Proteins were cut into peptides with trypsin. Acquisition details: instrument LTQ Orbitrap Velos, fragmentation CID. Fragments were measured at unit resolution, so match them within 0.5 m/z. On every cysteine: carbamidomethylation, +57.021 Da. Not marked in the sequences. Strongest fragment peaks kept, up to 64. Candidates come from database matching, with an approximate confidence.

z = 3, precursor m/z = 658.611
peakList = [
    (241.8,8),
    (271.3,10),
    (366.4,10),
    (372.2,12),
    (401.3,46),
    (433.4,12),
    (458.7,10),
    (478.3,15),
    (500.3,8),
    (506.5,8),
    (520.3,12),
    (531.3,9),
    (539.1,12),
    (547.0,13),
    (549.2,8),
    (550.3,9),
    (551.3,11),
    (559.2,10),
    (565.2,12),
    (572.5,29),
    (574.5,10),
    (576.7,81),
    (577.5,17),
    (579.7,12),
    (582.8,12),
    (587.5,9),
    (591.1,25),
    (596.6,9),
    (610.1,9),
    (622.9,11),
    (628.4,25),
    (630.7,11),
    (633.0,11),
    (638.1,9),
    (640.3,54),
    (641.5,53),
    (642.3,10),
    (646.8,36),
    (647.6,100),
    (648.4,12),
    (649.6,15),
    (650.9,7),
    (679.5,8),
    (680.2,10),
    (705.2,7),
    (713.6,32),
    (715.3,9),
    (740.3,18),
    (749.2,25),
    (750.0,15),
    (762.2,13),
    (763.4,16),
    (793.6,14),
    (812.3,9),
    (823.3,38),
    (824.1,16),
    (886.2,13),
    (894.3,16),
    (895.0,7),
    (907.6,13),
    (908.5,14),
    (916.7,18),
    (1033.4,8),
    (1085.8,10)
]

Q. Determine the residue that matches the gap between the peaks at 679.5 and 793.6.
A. The gap equals 114.1 and corresponds to asparagine (N), which has a residue mass of 114.0.

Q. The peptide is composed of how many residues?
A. 17 residues.

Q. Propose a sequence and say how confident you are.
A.
1. ADFGSANCPFNNNNFER (0.99)

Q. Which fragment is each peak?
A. {"y3-H2O": 433.4, "b5": 478.3, "b6-H2O": 531.3, "y9^2": 576.7, "y5": 679.5, "y11^2": 713.6, "y12^2": 749.2, "y6": 793.6, "b8": 823.3, "y7": 907.6}

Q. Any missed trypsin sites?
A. Zero.

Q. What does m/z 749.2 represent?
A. Identity of m/z 749.2: y12^2 - the last 12 residues (ANCPFNNNNFER), charge 2+.

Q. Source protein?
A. NLP effector protein 3 like (HYQ45_015656, A0A8I2Z9X0), residues 211 to 227 (other genes whose proteins hold it: 4).